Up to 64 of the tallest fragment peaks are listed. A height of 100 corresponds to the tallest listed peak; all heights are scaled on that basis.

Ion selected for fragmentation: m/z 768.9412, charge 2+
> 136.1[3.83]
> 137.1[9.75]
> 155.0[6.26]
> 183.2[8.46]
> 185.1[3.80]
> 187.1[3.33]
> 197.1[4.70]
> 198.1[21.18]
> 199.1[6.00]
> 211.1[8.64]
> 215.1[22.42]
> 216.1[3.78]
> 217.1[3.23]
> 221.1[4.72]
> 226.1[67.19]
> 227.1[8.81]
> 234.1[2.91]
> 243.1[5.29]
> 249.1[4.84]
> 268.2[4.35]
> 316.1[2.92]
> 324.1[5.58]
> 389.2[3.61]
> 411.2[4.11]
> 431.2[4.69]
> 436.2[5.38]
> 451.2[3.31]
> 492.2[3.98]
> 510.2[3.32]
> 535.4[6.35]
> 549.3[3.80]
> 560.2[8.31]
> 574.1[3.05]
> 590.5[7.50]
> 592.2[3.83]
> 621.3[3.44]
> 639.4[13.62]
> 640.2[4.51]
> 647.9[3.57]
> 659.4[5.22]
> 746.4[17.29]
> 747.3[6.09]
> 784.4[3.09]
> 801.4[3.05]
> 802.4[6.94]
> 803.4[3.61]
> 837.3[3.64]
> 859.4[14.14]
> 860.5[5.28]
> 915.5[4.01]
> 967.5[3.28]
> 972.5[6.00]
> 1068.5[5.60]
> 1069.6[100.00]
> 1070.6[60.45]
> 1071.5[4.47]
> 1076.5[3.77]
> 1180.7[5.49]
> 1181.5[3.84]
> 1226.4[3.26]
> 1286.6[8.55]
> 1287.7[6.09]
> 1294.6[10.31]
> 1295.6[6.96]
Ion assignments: 155.0 [y1] | 268.2 [y2] | 431.2 [y3] | 560.2 [y4] | 659.4 [y5] | 746.4 [y6] | 859.4 [y7] | 972.5 [y8] | 1069.6 [y9] | 535.4 [y9 2+] | 1294.6 [y11] | 647.9 [y11 2+] | 243.1 [b2] | 137.1 [y1-H2O] | 1180.7 [y10-NH3] | 451.2 [b4-NH3] | 215.1 [a2] | 639.4 [y11-H2O 2+ or y11-NH3 2+] | 136.1 [Y immonium] | 747.3 [y6 isotope] | 1070.6 [y9 isotope] | 1181.5 [y10-NH3 isotope] | 1295.6 [y11 isotope]
Suggested sequence: ELPQPLLSVEYLK(+8), 99%
Molecular formula: C66[13C]6H117N13[15N]2O21 | Theoretical neutral mass: 1535.8690 Da | Backbone bonds with an ion: 10 of 12 | From protein: Rho GTPase-activating protein 18 (ARHGAP18, Q8N392) | Protein positions: 409-421 | Taxon: Homo sapiens | Precursor neutral mass: 1535.868 Da | Order not shown by the fragments: E1-L2, P3-Q4

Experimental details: Species: Homo sapiens. Acquisition was done on Orbitrap Fusion. Fragment m/z values are accurate only to about 0.5.